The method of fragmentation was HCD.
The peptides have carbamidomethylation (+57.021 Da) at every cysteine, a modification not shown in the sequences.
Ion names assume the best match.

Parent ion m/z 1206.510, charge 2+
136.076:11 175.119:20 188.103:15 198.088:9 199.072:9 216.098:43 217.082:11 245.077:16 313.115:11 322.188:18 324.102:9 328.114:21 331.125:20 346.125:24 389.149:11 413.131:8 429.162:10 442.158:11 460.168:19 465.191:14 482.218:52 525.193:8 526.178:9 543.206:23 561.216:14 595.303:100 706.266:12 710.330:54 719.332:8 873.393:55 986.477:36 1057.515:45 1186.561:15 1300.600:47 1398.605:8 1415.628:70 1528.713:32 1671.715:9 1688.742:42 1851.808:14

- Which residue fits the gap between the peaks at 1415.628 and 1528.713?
  The gap comes to 113.085. The residue that fits is leucine or isoleucine (L/I), residue mass 113.084.

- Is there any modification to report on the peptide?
  No, nothing to report.

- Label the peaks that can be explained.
  * 175.119 = y1
* 322.188 = y2
* 482.218 = y3
* 595.303 = y4
* 710.330 = y5
* 873.393 = y6
* 986.477 = y7
* 1057.515 = y8
* 1186.561 = y9
* 1300.600 = y10
* 1415.628 = y11
* 1528.713 = y12
* 1688.742 = y13
* 1851.808 = y14
* 216.098 = b2
* 331.125 = b3
* 460.168 = b4
* 561.216 = b5
* 465.191 = y3-NH3
* 1398.605 = y11-NH3
* 1671.715 = y13-NH3
* 198.088 = b2-H2O
* 199.072 = b2-NH3
* 313.115 = b3-H2O
* 442.158 = b4-H2O
* 543.206 = b5-H2O
* 706.266 = b6-H2O
* 188.103 = a2
* 217.082 = internal TD
* 245.077 = internal DE
* 324.102 = internal YC
* 328.114 = internal TDE-H2O
* 346.125 = internal TDE
* 389.149 = internal CID
* 136.076 = Y immonium

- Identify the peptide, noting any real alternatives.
  NTDETYCIDNEALYDICFR (confident)